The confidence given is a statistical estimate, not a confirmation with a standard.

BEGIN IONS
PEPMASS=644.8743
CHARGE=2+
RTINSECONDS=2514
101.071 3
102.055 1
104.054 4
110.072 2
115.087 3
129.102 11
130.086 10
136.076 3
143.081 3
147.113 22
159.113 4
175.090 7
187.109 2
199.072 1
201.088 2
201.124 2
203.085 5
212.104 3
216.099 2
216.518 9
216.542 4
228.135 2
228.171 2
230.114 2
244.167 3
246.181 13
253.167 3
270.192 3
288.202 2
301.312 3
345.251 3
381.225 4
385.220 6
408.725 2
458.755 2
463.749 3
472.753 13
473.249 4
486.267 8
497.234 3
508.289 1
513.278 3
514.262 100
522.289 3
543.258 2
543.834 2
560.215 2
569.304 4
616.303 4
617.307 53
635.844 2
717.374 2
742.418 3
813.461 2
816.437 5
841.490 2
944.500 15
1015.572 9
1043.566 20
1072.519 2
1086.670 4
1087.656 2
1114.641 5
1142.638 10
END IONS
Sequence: MASATRVVQVVK
Chance of being right: 99%
PTMs: none
Calculated monoisotopic mass: 1287.7333 Da
Mass error: +0.6 ppm
Matched intensity: 41%
Measured neutral mass: 1287.734 Da
Identified fragments: 147.113 y1, 246.181 y2, 345.251 y3, 1086.670 y10, 543.834 y10^2+, 203.085 b2, 717.374 b7, 816.437 b8, 408.725 b8^2+, 944.500 b9, 472.753 b9^2+, 1043.566 b10, 522.289 b10^2+, 1142.638 b11, 129.102 y1-18, 130.086 y1-17, 228.171 y2-18, 463.749 b9-18^2+, 513.278 b10-18^2+, 175.090 a2, 1015.572 a10, 1114.641 a11, 212.104 int. ASA-18, 230.114 int. ASA, 101.071 imm(Q), 104.054 imm(M)

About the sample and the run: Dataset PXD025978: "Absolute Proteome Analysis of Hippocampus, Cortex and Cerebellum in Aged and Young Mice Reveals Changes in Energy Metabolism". Material from Mus musculus was analysed. Sample conditions: strain: C57BL/10J; extract: SDS lysate, MED FASP LysC and trypsin digest. The digesting enzyme was trypsin. Precursors were fragmented using HCD; instrument: Q Exactive HF.